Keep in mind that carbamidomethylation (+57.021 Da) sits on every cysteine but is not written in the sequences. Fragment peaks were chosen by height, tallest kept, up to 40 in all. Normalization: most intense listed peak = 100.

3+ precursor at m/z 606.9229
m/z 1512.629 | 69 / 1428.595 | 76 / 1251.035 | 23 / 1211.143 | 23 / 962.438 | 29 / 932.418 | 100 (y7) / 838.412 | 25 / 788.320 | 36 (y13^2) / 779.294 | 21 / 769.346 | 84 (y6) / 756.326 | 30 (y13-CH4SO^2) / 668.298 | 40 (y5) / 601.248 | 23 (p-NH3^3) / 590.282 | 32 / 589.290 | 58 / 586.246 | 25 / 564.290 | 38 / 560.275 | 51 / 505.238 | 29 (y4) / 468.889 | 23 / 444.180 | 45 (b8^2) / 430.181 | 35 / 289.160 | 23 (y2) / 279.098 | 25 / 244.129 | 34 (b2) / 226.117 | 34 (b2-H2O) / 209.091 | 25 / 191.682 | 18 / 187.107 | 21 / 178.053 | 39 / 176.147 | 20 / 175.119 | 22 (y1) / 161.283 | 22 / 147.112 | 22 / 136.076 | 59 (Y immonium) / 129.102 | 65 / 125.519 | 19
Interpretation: DKMM[Oxidation]NGGHYTYSENR (55%); alternatively DKM[Oxidation]MNGGHYTYSENR (45%)
The fragments leave the site open.
Neutral mass: 1817.747 Da

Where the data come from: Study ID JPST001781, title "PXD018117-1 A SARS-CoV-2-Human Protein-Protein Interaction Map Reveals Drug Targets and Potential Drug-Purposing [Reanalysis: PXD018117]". Protein digestion was performed with trypsin. Data were collected on Q Exactive Plus.